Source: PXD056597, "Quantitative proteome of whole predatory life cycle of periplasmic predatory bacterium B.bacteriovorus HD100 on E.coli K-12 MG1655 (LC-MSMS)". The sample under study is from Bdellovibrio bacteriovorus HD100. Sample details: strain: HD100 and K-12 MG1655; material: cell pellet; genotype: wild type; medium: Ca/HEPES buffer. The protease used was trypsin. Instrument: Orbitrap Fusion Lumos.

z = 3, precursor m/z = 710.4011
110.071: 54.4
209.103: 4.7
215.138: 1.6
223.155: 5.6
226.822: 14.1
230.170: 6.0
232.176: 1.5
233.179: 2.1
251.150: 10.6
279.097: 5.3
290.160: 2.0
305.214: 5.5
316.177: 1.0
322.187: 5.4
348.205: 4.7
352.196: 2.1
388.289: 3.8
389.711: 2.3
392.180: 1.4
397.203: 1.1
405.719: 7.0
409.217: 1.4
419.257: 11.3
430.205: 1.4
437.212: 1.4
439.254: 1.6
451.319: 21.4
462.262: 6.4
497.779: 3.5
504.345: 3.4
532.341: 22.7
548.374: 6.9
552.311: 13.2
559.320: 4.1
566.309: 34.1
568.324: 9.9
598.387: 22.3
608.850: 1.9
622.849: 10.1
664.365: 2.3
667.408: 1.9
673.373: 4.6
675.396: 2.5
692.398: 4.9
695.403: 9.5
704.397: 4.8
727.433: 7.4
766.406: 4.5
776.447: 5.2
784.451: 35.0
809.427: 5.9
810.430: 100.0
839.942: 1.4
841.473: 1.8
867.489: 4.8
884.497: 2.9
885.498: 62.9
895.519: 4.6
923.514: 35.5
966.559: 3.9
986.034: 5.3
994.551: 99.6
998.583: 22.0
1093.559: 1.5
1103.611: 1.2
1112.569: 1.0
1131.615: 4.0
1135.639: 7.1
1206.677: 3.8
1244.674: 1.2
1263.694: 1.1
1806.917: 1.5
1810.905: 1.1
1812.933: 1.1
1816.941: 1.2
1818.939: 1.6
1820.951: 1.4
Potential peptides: {"[TMTpro]-NIYDIAHLTGEFK[TMTpro]": 0.99}
Modifications: a TMTpro tag on the N-terminus and a TMTpro tag on K13
Formula: C86[13C]14H155N19[15N]4O27
Error: +0.0 ppm
Matched intensity: 84%
Bond coverage: 12 of 12
Precursor neutral mass: 2128.181 Da
Order taken from the database: none
Fragment matches:
451.319 y1+
598.387 y2+
727.433 y3+
784.451 y4+
885.498 y5+
998.583 y6+
1135.639 y7+
568.324 y7++
1206.677 y8+
419.257 b1+
532.341 b2+
695.403 b3+
810.430 b4+
923.514 b5+
994.551 b6+
1131.615 b7+
566.309 b7++
622.849 b8++
673.373 b9++
766.406 b11++
839.942 b12++
867.489 y5-H2O+
559.320 y7-H2O++
664.365 b9-H2O++
504.345 a2+
667.408 a3+
895.519 a5+
966.559 a6+
1103.611 a7+
704.397 precursor-H2O+++
209.103 int(AH)
215.138 int(LT)
223.155 int(HL-CO)
251.150 int(HL)
279.097 int(YD)
322.187 int(IAH)
352.196 int(HLT)
392.180 int(IYD)
409.217 int(HLTG)
437.212 int(DIAH)
110.071 imm H
305.214 intact tag